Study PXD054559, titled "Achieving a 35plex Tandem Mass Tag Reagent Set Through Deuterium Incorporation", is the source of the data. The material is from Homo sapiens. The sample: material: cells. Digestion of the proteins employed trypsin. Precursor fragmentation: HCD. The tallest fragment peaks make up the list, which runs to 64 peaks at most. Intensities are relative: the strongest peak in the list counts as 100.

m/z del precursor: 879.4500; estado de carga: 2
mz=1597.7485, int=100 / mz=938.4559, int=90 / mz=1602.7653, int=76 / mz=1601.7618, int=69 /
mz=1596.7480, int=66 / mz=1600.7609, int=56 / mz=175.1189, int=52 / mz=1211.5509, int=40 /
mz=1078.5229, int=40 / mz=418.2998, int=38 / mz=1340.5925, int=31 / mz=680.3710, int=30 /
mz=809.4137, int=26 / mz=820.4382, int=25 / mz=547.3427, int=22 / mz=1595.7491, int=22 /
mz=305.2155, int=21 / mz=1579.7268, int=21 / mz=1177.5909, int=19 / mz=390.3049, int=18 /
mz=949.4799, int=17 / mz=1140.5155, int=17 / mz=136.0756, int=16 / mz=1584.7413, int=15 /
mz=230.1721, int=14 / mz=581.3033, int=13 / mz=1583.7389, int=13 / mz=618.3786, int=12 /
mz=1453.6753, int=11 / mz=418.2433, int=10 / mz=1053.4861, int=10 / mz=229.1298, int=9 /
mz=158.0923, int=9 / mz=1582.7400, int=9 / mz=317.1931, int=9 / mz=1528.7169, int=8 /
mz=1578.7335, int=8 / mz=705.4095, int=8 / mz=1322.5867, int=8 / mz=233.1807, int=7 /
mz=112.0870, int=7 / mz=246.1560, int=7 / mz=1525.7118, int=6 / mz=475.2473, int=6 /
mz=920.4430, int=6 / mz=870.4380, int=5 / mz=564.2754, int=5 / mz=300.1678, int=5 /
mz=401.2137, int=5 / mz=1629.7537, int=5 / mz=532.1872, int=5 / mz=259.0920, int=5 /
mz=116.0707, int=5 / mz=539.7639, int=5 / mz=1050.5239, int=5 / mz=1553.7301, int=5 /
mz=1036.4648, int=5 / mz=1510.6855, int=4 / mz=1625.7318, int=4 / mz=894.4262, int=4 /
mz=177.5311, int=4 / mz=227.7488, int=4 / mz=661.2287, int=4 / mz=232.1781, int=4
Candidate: (+304.21)-LEASDEEVYTAAR 99%
PTMs: a TMTpro tag on the N-terminus; Backbone bonds with an ion: 12 of 12; Protein match: Mitochondrial potassium channel ATP-binding subunit (ABCB8, Q9NUT2); Taxon: Homo sapiens; Precursor neutral mass: 1756.885 Da; Order not fixed by the main ion series: none
Fragment matches:
mz,ion
112.0870,R-NH3 immonium
136.0756,Y immonium
158.0923,y1-NH3
175.1189,y1
229.1298,y2-NH3
246.1560,y2
259.0920,internal EE
300.1678,y3-NH3
305.2155,whole tag
317.1931,y3
390.3049,a1
401.2137,y4-NH3
418.2433,y4
418.2998,b1
547.3427,b2
564.2754,y5-NH3
581.3033,y5
618.3786,b3
680.3710,y6
705.4095,b4
809.4137,y7
820.4382,b5
870.4380,precursor-H2O 2+
920.4430,y8-H2O
938.4559,y8
949.4799,b6
1036.4648,y9-NH3
1050.5239,a7
1053.4861,y9
1078.5229,b7
1140.5155,y10
1177.5909,b8
1211.5509,y11
1322.5867,y12-H2O
1340.5925,y12